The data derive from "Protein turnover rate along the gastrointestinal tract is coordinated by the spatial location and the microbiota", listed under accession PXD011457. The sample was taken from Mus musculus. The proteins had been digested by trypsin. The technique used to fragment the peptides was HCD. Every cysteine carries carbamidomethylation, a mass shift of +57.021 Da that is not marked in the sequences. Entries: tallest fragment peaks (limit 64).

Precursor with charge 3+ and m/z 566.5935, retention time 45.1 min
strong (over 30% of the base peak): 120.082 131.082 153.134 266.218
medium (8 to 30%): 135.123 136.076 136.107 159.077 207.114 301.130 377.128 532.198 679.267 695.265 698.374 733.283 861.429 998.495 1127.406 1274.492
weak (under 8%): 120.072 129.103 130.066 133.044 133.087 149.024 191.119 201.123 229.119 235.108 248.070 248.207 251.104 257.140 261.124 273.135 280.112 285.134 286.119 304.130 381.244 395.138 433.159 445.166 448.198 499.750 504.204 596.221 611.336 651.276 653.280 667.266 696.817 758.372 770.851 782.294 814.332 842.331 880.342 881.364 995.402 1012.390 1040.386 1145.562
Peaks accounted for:
ion	m/z
y1 +K[Label:13C(6)]	153.134
y2 +I	266.218
y3 +D	381.244
y5 +TE	611.336
y6 +S	698.374
y7 +Y	861.429
y8 +H	998.495
y8^2	499.750
y9 +F	1145.562
y11^2 +SC	696.817
b2 +SA	159.077
y1-H2O	135.123
y1-NH3	136.107
y2-H2O	248.207
a2	131.082
int DI-CO	201.123
int FS-CO	207.114
int DI	229.119
int FS	235.108
int SC	248.070
int YS	251.104
int FH-CO	257.140
int HY-CO	273.135
int FH	285.134
int HY	301.130
int FSC-H2O	377.128
int FSC	395.138
int STED	433.159
int CFH	445.166
int FHY	448.198
int SCFH	532.198
immonium F	120.082
immonium C(cam)	133.044
immonium Y	136.076
Leading candidate: SAFSCFHYSTEDIK[Label:13C(6)] (confident)
Mods: a heavy SILAC label on K14; Chemical formula: C69[13C]6H106N18O25S; Mass error: +5.2 ppm; Species: Mus musculus; Measured neutral mass: 1696.759 Da; Order not fixed by the main ion series: S1-A2, S4-C5, T10-E11